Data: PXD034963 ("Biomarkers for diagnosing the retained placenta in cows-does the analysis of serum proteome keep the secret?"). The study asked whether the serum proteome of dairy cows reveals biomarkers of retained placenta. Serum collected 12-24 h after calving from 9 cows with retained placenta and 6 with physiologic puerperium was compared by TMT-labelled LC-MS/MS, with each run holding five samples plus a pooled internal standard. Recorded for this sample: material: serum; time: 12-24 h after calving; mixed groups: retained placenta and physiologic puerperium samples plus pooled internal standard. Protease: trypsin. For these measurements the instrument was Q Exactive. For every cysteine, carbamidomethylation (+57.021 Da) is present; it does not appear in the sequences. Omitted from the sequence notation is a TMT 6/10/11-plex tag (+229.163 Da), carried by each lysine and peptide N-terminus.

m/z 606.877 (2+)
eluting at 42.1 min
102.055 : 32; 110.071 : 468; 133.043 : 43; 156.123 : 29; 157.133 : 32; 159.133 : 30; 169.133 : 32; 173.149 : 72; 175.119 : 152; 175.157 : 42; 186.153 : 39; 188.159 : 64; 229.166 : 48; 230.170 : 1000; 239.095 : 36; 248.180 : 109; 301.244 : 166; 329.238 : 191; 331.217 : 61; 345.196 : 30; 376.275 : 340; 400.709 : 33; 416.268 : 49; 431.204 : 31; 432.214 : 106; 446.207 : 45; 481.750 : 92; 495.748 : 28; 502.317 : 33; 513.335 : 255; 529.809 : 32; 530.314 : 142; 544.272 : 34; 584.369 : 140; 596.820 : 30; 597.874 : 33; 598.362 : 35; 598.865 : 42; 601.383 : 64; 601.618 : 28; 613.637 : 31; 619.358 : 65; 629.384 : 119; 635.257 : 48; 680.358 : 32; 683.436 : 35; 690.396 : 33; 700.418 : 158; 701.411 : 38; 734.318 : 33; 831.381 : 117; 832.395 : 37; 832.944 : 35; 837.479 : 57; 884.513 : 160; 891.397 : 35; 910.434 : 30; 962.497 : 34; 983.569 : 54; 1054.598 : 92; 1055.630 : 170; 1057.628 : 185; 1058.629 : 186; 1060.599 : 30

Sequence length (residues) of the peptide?
The peptide is 7 residues long.

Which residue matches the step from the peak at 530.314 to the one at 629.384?
They sit 99.070 apart, and that matches valine (V) (residue mass 99.068).

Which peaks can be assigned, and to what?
{"imm H": 110.07, "tag ion": 230.17, "a1": 301.24, "b1": 329.24, "y1": 376.28, "b2": 416.27, "a3": 502.32, "y2": 513.34, "b3": 530.31, "y3": 584.37, "prec-H2O^2": 597.87, "prec-NH3^2": 598.36, "prec-NH3^2+i": 598.87, "a4": 601.38, "b4": 629.38, "y4": 683.44, "b5": 700.42, "b6": 837.48, "y6": 884.51}

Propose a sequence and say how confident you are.
VSNVAHK 99%